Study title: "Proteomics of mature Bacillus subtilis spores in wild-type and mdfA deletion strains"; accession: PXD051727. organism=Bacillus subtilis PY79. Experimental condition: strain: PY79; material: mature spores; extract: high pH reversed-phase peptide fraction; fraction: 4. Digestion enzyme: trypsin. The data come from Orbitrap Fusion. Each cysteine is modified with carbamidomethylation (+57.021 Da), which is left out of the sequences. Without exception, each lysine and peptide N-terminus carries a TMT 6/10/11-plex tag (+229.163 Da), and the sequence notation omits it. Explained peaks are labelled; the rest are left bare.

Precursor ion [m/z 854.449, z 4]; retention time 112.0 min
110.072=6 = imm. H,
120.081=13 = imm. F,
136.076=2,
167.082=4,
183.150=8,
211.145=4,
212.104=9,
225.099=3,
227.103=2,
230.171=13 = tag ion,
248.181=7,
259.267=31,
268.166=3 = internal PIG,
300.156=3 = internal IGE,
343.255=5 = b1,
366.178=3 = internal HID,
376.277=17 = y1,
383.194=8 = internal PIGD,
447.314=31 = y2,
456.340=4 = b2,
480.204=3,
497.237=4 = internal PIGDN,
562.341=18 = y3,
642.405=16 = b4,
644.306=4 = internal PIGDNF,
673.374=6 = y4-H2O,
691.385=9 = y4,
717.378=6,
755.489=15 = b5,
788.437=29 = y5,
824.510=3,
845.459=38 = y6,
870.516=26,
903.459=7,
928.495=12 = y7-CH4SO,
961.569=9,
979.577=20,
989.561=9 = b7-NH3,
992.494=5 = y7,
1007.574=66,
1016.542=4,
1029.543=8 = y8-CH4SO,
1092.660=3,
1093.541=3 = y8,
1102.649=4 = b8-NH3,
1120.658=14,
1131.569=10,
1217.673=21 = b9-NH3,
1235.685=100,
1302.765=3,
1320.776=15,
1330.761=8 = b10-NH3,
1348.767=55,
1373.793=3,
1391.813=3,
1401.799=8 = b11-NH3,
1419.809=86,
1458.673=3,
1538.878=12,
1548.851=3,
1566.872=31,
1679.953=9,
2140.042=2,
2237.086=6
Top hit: LIGELNHIDLAFLPIGDNFTM[+15.9949]GPEDAK, 90%
Chemical formula: C149[13C]8H246N34[15N]2O46S; Explained intensity: 36%; Protein's organism: Bacillus subtilis; Order taken from the database: G3-E4, N6-F19